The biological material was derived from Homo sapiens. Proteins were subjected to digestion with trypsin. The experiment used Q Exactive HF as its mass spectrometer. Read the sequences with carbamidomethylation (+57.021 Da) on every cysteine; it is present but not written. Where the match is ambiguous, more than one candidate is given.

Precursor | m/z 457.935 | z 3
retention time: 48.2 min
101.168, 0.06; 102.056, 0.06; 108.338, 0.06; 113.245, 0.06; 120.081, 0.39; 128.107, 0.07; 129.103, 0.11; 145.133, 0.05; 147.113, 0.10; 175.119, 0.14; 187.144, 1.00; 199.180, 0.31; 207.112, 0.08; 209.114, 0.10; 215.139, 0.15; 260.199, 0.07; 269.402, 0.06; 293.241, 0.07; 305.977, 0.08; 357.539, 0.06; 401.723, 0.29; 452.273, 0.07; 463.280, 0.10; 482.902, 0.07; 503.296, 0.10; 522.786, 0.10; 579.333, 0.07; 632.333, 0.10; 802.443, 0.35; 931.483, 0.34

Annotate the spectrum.
m/z 175.119: y1
m/z 503.296: y4
m/z 632.333: y5
m/z 802.443: y7
m/z 401.723: y7^2+
m/z 931.483: y8
m/z 522.786: y9^2+
m/z 579.333: y10^2+
m/z 215.139: b2
m/z 187.144: a2
m/z 102.056: imm(E)

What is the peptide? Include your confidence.
1. TLILEGLEKAER (0.99)

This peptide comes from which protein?
von Willebrand factor A domain-containing protein 8 (VWA8, A3KMH1), residues 172 to 183.

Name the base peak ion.
That peak, m/z 187.144, is a2: the first 2 residues (TL), charge 1+, minus CO.

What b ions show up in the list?
b2.